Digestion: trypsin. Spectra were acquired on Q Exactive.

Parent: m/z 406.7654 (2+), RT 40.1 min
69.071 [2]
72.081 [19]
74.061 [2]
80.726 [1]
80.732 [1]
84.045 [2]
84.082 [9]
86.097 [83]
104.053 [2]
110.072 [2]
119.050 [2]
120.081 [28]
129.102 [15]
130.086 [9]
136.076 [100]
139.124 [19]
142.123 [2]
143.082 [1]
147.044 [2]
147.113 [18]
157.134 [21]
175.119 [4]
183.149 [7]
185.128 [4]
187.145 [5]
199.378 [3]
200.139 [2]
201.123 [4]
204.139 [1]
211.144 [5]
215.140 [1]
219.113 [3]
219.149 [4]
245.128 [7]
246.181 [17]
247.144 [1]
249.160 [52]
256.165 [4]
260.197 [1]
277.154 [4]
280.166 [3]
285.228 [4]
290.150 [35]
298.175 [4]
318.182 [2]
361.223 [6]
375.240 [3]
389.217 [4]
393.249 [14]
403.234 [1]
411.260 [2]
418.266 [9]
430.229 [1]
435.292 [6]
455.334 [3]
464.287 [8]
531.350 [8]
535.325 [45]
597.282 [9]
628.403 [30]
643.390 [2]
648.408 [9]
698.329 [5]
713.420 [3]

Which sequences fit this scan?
{"AIPLSIAK": "95%"}

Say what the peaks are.
147.113 = y1, 418.266 = y4, 531.350 = y5, 628.403 = y6, 185.128 = b2, 129.102 = y1-H2O, 130.086 = y1-NH3, 200.139 = y2-H2O, 201.123 = y2-NH3, 464.287 = b5-H2O, 648.408 = b7-H2O, 157.134 = a2, 280.166 = internal-PLS-H2O, 298.175 = internal-PLS, 411.260 = internal-IPLS, 84.082 = immonium K-NH3, 86.097 = immonium L/I

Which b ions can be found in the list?
b2.

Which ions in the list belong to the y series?
y1, y4, y5 and y6.

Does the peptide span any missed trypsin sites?
The peptide contains none.

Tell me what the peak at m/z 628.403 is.
The peak at m/z 628.403 comes from y6, that is, the last 6 residues (PLSIAK), charge 1+.